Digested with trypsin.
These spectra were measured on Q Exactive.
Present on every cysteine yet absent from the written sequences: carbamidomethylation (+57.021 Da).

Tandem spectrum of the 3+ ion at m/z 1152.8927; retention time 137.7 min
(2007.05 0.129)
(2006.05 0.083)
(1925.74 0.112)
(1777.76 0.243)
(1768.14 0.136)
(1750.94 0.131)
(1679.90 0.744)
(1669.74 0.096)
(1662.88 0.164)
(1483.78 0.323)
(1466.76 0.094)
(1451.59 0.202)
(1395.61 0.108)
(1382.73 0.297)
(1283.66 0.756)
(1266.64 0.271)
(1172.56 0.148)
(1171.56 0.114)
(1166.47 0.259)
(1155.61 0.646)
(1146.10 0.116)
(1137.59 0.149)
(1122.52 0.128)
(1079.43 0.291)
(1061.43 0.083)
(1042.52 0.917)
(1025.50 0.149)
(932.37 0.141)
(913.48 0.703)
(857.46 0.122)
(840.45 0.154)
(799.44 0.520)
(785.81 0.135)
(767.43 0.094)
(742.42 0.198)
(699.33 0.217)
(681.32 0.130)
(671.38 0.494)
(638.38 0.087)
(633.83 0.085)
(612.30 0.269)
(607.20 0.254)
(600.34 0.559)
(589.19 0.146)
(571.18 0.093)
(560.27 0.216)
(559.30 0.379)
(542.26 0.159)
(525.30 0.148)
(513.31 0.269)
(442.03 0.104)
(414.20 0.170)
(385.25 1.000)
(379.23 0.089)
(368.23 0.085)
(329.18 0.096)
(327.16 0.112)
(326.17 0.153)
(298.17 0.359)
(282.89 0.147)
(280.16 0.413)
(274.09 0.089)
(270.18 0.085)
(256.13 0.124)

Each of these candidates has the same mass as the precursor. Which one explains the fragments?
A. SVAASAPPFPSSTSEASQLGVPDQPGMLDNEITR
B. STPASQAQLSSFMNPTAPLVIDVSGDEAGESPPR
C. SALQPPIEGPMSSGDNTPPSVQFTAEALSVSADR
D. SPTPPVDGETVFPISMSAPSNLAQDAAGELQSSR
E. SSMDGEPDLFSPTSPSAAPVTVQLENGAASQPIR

Option E: SSMDGEPDLFSPTSPSAAPVTVQLENGAASQPIR.

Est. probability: 0.99
Ion assignments:
y3: 385.25
y10: 1042.52
y12: 1283.66
y16: 1679.90
y9: 913.48
y11: 1155.61
y5: 600.34
y8: 799.44
y6: 671.38
internal-PVT-18: 280.16
internal-PVT: 298.17
y14: 1483.78
y13: 1382.73
b10: 1079.43
y12-17: 1266.64
y4: 513.31
b11: 1166.47
b6: 607.20
b18: 1777.76
internal-PDLFS: 560.27
b14: 1451.59
y7: 742.42
internal-LENG: 414.20
y16-17: 1662.88
y16(2+): 840.45
internal-PDL: 326.17
y11-18: 1137.59
y10-17: 1025.50
internal-PVTVQ: 525.30
b6-18: 589.19
b9: 932.37
y17: 1750.94
y20+i: 2007.05
internal-PSA: 256.13
y23(2+): 1146.10
internal-PSAA: 327.16
internal-TVQ: 329.18
y14-17: 1466.76
internal-PVTVQL: 638.38
y3-17: 368.23
y20: 2006.05
b10-18: 1061.43